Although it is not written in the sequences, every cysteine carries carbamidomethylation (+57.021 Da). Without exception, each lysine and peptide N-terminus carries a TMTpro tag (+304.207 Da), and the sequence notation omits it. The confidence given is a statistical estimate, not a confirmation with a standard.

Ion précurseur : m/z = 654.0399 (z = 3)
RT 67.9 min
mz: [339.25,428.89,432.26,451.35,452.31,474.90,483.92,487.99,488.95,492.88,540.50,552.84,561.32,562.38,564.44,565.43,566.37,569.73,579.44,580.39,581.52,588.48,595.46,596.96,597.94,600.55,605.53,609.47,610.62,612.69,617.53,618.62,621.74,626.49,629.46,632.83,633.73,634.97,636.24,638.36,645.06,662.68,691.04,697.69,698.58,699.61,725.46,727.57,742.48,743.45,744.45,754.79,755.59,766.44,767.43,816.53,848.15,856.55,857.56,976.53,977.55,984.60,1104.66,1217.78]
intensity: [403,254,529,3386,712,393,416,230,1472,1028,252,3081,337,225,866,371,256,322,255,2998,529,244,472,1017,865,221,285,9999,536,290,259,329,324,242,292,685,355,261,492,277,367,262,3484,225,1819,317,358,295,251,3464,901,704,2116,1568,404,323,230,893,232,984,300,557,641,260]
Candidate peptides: {"FADQPIQIYEK": "near certain"}
Modified residues: only the fixed ones
Monoisotopic mass: 1959.0963 Da
Error: +0.8 ppm
Explained intensity: 70%
Backbone bonds with an ion: 8 of 10
Termini: one end was not made by the enzyme
What each peak is:
- y1, 451.35
- y2, 580.39
- y3, 743.45
- y4, 856.55
- y5, 984.60
- y5++, 492.88
- b3, 638.36
- b4, 766.44
- b5++, 432.26
- b6, 976.53
- b6++, 488.95
- b7, 1104.66
- b7++, 552.84
- b8, 1217.78
- b8++, 609.47
- b9++, 691.04
- b10++, 755.59
- y3-H2O, 725.46
- y2 iso1, 581.52
- y3 iso1, 744.45
- b4 iso1, 767.43
- y4 iso1, 857.56
- b6 iso1, 977.55

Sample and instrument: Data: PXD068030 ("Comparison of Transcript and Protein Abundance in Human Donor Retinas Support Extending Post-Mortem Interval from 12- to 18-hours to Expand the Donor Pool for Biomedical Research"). The sample was obtained from Homo sapiens. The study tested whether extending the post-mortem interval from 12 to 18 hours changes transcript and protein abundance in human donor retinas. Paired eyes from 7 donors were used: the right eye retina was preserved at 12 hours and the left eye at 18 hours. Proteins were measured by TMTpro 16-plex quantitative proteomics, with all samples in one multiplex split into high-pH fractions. Conditions of this sample: material: retina (macular punch inferior to fovea); mixed in multiplex: post-mortem interval 12 h and 18 h, 7 donors; fraction: high pH fraction 29% acetonitrile. Digestion was done with trypsin. Instrument: Orbitrap Eclipse; fragmentation: CID. Fragments were measured at unit resolution, so match them within 0.5 m/z.